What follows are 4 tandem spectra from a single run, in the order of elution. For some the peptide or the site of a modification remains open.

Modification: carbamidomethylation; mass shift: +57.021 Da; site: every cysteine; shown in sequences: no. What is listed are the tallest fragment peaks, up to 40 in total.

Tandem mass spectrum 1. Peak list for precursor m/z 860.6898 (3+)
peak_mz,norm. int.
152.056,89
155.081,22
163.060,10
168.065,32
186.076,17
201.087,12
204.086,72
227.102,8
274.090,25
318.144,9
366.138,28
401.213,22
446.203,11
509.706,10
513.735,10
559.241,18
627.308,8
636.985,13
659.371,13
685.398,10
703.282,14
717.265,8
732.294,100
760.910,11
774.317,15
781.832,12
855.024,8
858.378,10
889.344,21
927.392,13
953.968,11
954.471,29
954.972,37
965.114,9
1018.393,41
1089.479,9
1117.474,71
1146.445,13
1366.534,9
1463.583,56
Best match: KSGGAPECACVPGYQEDAN[-17.0265]GNCQK (doubtful, 15%); alternatively KSGGAPECACVPGYQEDANGN[-17.0265]CQK (doubtful, 15%); alternatively KSGGAPECACVPGYQEDANGNCQ[-17.0265]K (doubtful, 10%)
Marked peaks, assuming the first: int. PG 155.081 | int. PE 227.102 | int. PGY 318.144 | b5 401.213 | int. PGYQ 446.203 | b10(2+) 509.706 | b11(2+) 559.241 | b7 627.308 | y6 703.282 | int. PECACV 717.265 | y13(2+) 732.294 | y7 774.317 | b15(2+) 781.832 | b9 858.378 | y8 889.344 | a11 1089.479 | b11 1117.474 | y10 1146.445 | y12 1366.534 | y13 1463.583

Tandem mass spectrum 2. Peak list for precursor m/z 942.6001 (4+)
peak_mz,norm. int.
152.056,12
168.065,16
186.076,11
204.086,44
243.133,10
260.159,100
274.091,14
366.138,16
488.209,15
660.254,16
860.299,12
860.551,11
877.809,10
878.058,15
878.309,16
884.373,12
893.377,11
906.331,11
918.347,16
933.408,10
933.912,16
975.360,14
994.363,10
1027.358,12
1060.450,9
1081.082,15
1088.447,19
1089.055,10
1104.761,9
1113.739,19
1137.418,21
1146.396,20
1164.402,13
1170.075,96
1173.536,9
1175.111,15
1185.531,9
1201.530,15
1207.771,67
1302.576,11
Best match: TRDDGDEEGLLTHS[+79.9663]EEELEHS[+79.9663]QDT[+79.9663]DADDGALQ (leaning, 65%)
Marked peaks: y2-NH3 243.133 | y2 260.159 | b4 488.209 | b6 660.254 | y30(4+) 878.309 | b8 918.347 | b9 975.360 | a10 1060.450 | b10 1088.447 | b27(3+) 1089.055 | b29(3+) 1146.396 | b30(3+) 1170.075 | a11 1173.536 | b11 1201.530 | b31(3+) 1207.771 | b12 1302.576

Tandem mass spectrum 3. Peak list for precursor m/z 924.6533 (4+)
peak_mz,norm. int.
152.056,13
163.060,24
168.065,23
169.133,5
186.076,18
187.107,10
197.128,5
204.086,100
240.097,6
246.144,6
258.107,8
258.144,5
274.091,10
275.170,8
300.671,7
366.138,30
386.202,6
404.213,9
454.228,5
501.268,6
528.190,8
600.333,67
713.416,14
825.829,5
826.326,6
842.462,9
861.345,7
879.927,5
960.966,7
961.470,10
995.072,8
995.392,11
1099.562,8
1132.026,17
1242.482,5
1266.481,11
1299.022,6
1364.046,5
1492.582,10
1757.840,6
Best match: N[+0.9840]GFPHPEPDCNPSEAASEESNSEIEQEIPVEQK (leaning, 70%); alternatively NGFPHPEPDCN[+0.9840]PSEAASEESNSEIEQEIPVEQK (doubtful, 10%)
Marked peaks, assuming the first: y2-NH3 258.144 | y2 275.170 | y5(2+) 300.671 | y3-H2O 386.202 | y3 404.213 | int. PVEQ 454.228 | y5 600.333 | y6 713.416 | b15(2+) 825.829 | b15(2+)+i 826.326 | y7 842.462 | b16(2+) 861.345 | y15(2+) 879.927 | y9 1099.562 | b23(2+) 1242.482 | b11 1266.481 | b24(2+) 1299.022

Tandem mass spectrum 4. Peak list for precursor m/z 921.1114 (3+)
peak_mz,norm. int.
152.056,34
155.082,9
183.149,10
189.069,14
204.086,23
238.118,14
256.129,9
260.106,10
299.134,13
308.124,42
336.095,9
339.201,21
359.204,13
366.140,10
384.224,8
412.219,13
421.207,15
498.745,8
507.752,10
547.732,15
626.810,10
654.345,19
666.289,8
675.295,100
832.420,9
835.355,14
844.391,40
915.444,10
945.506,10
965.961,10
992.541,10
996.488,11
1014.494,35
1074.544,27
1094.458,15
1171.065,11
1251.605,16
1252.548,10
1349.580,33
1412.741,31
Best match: SGYIPSNILEPLQPGTPGTQGQS[+79.9663]PSR (fairly confident, 85%)
Chemical formula: C116H186N33O43P
Calculated mass: 2760.3120 Da
Matched intensity: 70%
Marked peaks: int. PG 155.082 | int. PGT-H2O 238.118 | int. PGT 256.129 | int. PSN 299.134 | b3 308.124 | int. PLQ 339.201 | y3 359.204 | int. IPSN 412.219 | b4 421.207 | y10-H3PO4(2+) 498.745 | y10(2+) 547.732 | int. PSNILE 654.345 | y13-H2O(2+) 666.289 | y13(2+) 675.295 | b8 832.420 | y16(2+) 844.391 | precursor-NH3(3+) 915.444 | b9 945.506 | y10-H3PO4 996.488 | b10 1074.544 | y10 1094.458 | y22(2+) 1171.065 | y13-H3PO4 1251.605 | y13 1349.580 | b13 1412.741

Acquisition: The peptides result from digestion with trypsin. Fragmentation used: HCD.